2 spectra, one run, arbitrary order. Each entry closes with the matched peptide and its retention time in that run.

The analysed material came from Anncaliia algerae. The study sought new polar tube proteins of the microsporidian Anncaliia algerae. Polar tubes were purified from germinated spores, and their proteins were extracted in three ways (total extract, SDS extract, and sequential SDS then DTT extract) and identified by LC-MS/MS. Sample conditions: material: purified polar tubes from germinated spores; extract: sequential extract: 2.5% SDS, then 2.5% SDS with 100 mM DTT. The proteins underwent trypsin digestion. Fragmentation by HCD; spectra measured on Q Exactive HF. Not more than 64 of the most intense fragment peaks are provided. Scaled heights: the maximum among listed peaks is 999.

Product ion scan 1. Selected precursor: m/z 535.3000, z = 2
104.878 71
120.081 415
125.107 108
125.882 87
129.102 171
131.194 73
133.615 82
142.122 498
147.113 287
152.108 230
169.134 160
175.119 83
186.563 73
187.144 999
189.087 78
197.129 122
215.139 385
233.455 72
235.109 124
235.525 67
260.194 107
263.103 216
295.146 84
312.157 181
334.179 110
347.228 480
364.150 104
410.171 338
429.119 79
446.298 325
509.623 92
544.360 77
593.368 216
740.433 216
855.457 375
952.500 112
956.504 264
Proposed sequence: LTDFFVSLK, probability 99%
Assignments: 120.08 = imm. F, 129.10 = y1-H2O, 147.11 = y1, 187.14 = a2, 197.13 = b2-H2O, 215.14 = b2, 235.11 = internal DF-CO, 260.19 = y2, 263.10 = internal DF, 295.15 = internal FF, 312.16 = b3-H2O, 347.23 = y3, 364.15 = internal TDF, 410.17 = internal DFF, 446.30 = y4, 593.37 = y5, 740.43 = y6, 855.46 = y7, 956.50 = y8
RT (min): 33.5

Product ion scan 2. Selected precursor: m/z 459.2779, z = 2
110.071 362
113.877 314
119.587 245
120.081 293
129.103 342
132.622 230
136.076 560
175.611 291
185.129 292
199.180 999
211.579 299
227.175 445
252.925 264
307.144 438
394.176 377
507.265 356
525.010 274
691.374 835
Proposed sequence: LLALLSC[+57.0215]K, probability 99%
Assignments: 129.10 = y1-H2O, 185.13 = internal LA, 199.18 = a2, 227.18 = b2, 307.14 = y2, 394.18 = y3, 507.27 = y4, 691.37 = y6
RT (min): 25.8